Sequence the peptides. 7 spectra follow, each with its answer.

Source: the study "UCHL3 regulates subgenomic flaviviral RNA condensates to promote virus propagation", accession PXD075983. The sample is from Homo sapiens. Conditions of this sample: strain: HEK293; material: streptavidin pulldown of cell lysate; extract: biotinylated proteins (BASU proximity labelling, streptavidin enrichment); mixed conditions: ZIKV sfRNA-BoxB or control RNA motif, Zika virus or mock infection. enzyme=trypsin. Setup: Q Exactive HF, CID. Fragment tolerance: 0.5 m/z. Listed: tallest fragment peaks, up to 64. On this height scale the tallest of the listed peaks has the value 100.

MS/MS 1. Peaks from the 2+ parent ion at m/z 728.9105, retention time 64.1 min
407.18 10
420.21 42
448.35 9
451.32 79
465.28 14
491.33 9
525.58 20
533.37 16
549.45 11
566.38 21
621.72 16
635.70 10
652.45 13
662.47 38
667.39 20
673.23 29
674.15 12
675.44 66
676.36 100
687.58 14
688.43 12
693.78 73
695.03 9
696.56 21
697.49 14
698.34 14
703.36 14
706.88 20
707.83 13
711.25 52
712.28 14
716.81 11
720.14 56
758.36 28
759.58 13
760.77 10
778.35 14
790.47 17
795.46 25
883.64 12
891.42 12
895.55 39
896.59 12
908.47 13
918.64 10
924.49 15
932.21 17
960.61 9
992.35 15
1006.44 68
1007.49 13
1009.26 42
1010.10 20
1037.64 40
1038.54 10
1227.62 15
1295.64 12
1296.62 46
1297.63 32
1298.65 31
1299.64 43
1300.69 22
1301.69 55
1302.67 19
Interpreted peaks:
451.32 → y1 +K(tmtpro)
566.38 → y2 +D
667.39 → y3 +T
795.46 → y4 +Q
924.49 → y5 +E
1037.64 → y6 +L
420.21 → b1 +(tmtpro)-D
533.37 → b2 +L
662.47 → b3 +E
790.47 → b4 +Q
891.42 → b5 +T
1006.44 → b6 +D
720.14 → precursor-H2O^2
1007.49 → b6 13C
1038.54 → y6 13C
Hits: {"(tmtpro)-DLEQTDK(tmtpro)": "secure, 99%"}
PTMs: a TMTpro tag on the N-terminus and a TMTpro tag on K7; Mass error: -0.1 ppm; Intensity explained: 29%; Protein's organism: Homo sapiens

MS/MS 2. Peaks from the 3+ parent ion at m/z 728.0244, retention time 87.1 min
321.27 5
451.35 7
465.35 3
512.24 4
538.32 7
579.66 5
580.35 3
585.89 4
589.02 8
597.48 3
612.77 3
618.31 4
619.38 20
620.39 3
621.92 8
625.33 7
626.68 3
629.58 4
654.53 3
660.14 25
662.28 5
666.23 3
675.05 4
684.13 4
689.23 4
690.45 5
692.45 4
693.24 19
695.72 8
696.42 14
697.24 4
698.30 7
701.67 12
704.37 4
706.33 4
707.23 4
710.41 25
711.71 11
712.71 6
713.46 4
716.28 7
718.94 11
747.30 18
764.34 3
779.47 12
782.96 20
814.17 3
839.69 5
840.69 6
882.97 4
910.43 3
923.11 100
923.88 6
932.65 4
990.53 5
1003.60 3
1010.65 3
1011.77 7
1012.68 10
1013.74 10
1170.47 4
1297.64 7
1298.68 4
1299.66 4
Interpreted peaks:
451.35 → y1 +K(tmtpro)
538.32 → y2 +S
625.33 → y3 +S
1012.68 → y7
580.35 → y8^2 +F
910.43 → b5
1170.47 → b7 +LF
585.89 → b7^2
779.47 → b11^2
618.31 → b3-H2O
Hits: {"(tmtpro)-EDSC(cam)NLFSGNESSK(tmtpro)": "probable, 90%"}
PTMs: a TMTpro tag on the N-terminus, carbamidomethylation on C4 and a TMTpro tag on K14; Mass error: +0.4 ppm; Intensity explained: 12%; Protein's organism: Homo sapiens

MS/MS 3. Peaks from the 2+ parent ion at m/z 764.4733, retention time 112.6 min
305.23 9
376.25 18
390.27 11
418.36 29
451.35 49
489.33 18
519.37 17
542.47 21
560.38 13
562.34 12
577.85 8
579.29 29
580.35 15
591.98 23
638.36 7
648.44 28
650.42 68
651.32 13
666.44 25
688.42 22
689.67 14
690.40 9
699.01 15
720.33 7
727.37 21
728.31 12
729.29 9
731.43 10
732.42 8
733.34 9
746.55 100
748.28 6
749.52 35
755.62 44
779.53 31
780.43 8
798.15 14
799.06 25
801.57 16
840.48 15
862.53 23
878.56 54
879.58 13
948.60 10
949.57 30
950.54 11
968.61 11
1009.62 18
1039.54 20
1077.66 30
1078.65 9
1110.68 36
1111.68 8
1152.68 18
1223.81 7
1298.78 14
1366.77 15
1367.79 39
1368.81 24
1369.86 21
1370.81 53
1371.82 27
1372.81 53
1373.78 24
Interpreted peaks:
451.35 → y1 +K(tmtpro)
727.37 → y3 +FE
840.48 → y4 +L
968.61 → y5 +Q
1039.54 → y6 +A
1152.68 → y7 +I
376.25 → b1 +(tmtpro)-A
489.33 → b2 +I
560.38 → b3 +A
688.42 → b4 +Q
801.57 → b5 +L
948.60 → b6 +F
1077.66 → b7 +E
562.34 → y2-H2O
542.47 → b3-H2O
755.62 → precursor-H2O^2
728.31 → y3 13C
1078.65 → b7 13C
Hits: {"(tmtpro)-AIAQLFEK(tmtpro)": "secure, 99%"}
PTMs: a TMTpro tag on the N-terminus and a TMTpro tag on K8; Mass error: +0.2 ppm; Intensity explained: 25%; Protein's organism: Homo sapiens

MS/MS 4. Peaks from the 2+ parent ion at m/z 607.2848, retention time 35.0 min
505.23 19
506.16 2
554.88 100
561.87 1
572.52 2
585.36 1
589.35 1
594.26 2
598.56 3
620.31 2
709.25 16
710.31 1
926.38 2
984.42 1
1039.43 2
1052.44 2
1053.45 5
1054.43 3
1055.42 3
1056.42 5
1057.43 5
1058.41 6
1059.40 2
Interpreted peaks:
505.23 → y4
709.25 → b3 +(tmtpro)-C(cam)ED
926.38 → b5 +GC(cam)
1039.43 → b6 +I
506.16 → y4 13C
710.31 → b3 13C
Hits: {"(tmtpro)-C(cam)EDGC(cam)IR": "secure, 98%"}
PTMs: a TMTpro tag on the N-terminus, carbamidomethylation on C1 and carbamidomethylation on C5; Mass error: -0.1 ppm; Intensity explained: 22%; Protein's organism: Homo sapiens

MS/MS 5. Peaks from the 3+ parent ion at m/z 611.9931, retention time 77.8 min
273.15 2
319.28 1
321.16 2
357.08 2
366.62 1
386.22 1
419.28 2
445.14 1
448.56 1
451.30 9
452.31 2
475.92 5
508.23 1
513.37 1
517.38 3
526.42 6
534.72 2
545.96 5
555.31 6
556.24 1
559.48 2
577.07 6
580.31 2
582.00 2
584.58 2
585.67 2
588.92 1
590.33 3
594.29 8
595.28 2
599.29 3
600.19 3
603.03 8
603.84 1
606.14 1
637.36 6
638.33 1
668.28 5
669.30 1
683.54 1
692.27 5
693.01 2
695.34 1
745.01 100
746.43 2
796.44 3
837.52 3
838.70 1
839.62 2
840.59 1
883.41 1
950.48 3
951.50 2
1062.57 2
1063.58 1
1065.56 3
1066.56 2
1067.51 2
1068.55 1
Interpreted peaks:
451.30 → y1 +K(tmtpro)
637.36 → y2 +W
796.44 → b5
599.29 → b9^2
590.33 → b9-H2O^2
638.33 → y2 13C
Hits: {"(tmtpro)-M(ox)TSGVSQGEWK(tmtpro)": "probable, 90%"}
PTMs: a TMTpro tag on the N-terminus, oxidation on M1 and a TMTpro tag on K11; Mass error: -0.7 ppm; Intensity explained: 10%; Protein's organism: Homo sapiens

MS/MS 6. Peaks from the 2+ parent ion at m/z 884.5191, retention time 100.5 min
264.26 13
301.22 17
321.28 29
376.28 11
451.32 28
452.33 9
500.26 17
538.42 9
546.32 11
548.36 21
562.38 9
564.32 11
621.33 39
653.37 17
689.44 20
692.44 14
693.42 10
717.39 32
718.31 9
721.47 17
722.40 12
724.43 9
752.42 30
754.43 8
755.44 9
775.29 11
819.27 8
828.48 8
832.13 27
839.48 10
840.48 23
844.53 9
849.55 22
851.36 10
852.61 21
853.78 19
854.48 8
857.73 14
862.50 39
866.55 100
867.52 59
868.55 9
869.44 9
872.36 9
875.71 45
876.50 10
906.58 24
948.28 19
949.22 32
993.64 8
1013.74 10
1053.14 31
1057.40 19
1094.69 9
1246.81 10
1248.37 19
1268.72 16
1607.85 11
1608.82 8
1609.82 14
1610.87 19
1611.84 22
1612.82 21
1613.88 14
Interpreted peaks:
500.26 → y4
906.58 → y8
993.64 → y9 +S
1094.69 → y10 +T
376.28 → b1 +(tmtpro)-A
546.32 → b3 +GL
775.29 → b5 +QT
862.50 → b6 +S
1268.72 → b10
844.53 → b6-H2O
875.71 → precursor-H2O^2
Hits: {"(tmtpro)-AGLQTSPPIVPLDR": "probable, 90%"}
PTMs: a TMTpro tag on the N-terminus; Mass error: +1.2 ppm; Intensity explained: 17%; Protein's organism: Homo sapiens

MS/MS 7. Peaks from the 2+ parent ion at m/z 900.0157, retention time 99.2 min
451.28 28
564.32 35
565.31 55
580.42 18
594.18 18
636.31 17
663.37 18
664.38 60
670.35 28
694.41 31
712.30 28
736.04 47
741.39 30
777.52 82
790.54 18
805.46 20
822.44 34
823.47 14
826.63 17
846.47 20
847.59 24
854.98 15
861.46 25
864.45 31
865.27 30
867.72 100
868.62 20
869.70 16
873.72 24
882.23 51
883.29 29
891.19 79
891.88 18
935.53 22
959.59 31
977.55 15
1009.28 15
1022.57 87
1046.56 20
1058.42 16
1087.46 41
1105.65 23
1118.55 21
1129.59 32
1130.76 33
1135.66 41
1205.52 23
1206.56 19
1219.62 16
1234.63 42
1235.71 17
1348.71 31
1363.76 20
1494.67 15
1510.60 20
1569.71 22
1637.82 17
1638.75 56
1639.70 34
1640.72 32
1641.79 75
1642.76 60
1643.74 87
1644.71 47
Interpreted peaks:
451.28 → y1 +K(tmtpro)
580.42 → y2 +E
694.41 → y3 +N
822.44 → y4 +Q
935.53 → y5 +L
1022.57 → y6 +S
1135.66 → y7 +I
1234.63 → y8 +V
1363.76 → y9 +E
565.31 → b2 +(tmtpro)-ME
664.38 → b3 +V
777.52 → b4 +I
864.45 → b5 +S
977.55 → b6 +L
1105.65 → b7 +Q
1219.62 → b8 +N
1348.71 → b9 +E
805.46 → y4-NH3
1118.55 → y7-NH3
846.47 → b5-H2O
959.59 → b6-H2O
636.31 → a3
891.19 → precursor-H2O^2
823.47 → y4 13C
1235.71 → y8 13C
Hits: {"(tmtpro)-MEVISLQNEK(tmtpro)": "secure, 99%"}
PTMs: a TMTpro tag on the N-terminus and a TMTpro tag on K10; Mass error: +0.7 ppm; Intensity explained: 41%; Protein's organism: Homo sapiens